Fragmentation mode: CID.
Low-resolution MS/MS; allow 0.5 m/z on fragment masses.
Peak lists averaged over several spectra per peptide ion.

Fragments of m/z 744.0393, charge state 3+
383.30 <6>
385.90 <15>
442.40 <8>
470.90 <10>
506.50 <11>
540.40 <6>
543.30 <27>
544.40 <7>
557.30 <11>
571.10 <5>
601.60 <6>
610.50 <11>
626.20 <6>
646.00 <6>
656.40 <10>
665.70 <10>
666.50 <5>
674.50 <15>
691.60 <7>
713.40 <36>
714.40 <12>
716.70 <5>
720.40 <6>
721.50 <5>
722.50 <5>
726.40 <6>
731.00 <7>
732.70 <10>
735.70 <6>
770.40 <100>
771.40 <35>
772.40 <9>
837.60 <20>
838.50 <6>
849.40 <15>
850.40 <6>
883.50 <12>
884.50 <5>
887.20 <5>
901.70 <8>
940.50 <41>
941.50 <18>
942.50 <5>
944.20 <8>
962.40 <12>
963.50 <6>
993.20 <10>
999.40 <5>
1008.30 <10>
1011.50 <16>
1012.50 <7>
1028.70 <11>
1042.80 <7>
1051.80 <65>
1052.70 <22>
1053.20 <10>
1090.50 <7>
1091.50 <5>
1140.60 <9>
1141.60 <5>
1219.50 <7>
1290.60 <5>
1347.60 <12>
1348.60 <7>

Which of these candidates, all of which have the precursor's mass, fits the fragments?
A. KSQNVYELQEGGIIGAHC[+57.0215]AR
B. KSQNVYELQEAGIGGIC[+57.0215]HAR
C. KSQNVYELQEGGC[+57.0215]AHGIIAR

B
For the b and y ions, the match counts are 20 for A, 34 for B and 20 for C.

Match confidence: 99%
Peak labels: 770.40 = y7+, 1051.80 = y19++, 940.50 = y9+, 713.40 = y6+, 771.40 = y7+ isotope, 543.30 = y4+, 837.60 = y15++, 941.50 = y9+ isotope, 1011.50 = y10+, 385.90 = y7++, 849.40 = b7+, 674.50 = b12++, 962.40 = b8+, 883.50 = y8+, 714.40 = y6+ isotope, 1347.60 = b12+, 610.50 = b10++, 506.50 = y10++, 1028.70 = b19++, 557.30 = b5+, 470.90 = y9++, 656.40 = y5+, 1008.30 = y18++, 993.20 = b18++, 1140.60 = y11+, 944.20 = y17++, 442.40 = y8++, 691.60 = y13++, 1012.50 = y10+ isotope, 1348.60 = b12+ isotope, 1219.50 = b10+, 1090.50 = b9+, 731.00 = b13++, 544.40 = y4+ isotope, 383.30 = y3+, 720.40 = b6+, 850.40 = b7+ isotope, 963.50 = b8+ isotope, 646.00 = b11++, 1290.60 = b11+, 884.50 = y8+ isotope, 887.20 = y16++, 1091.50 = b9+ isotope, 1141.60 = y11+ isotope, 571.10 = y11++